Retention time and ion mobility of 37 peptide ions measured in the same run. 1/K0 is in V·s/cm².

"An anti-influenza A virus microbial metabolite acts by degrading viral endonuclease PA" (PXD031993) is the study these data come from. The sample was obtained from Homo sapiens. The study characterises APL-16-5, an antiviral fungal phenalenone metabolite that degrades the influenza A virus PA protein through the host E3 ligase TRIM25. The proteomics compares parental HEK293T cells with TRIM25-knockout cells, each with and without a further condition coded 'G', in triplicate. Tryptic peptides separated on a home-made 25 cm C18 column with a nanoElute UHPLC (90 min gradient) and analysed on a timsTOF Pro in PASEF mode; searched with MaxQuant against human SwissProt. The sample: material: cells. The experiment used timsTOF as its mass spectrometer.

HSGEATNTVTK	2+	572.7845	6.2	0.900
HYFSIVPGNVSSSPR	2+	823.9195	40.9	1.089
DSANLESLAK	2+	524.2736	28.7	0.847
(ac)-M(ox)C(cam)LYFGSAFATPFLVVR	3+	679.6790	79.7	0.998
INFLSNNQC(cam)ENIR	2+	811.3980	41.5	1.044
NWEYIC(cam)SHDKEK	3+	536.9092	18.2	0.793
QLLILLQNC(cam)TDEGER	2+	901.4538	62.4	1.111
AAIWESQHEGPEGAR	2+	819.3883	22.5	1.056
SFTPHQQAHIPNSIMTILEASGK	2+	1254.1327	63.7	1.339
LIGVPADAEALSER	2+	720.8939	50.0	1.022
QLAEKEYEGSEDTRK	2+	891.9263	7.5	1.129
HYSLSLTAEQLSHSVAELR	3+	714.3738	59.7	1.034
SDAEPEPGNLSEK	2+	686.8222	15.3	0.959
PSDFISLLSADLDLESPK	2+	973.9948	88.9	1.182
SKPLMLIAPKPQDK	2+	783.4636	28.0	1.080
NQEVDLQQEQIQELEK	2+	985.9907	43.0	1.147
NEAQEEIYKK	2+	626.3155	8.7	0.941
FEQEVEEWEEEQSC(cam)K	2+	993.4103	40.2	1.135
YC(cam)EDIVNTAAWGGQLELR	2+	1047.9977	68.9	1.199
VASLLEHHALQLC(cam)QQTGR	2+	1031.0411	35.2	1.221
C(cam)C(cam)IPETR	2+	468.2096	11.8	0.820
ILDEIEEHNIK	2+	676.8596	30.2	1.008
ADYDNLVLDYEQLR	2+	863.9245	68.8	1.113
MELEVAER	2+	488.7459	27.5	0.827
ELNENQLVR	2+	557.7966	23.4	0.900
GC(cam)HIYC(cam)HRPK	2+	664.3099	6.6	0.944
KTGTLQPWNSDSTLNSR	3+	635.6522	30.8	0.864
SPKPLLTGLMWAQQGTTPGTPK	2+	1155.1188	62.0	1.292
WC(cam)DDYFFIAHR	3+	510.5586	58.7	0.805
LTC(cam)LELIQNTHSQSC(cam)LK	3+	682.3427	43.3	0.921
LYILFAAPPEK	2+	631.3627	68.3	0.965
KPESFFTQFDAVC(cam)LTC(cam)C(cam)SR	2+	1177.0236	65.8	1.273
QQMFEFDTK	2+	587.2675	41.9	0.920
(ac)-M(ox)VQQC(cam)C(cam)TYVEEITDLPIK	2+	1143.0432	58.9	1.268
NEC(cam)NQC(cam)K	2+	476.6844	0.3	0.800
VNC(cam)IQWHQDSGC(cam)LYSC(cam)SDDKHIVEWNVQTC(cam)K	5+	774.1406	47.5	0.971
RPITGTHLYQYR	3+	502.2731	16.6	0.860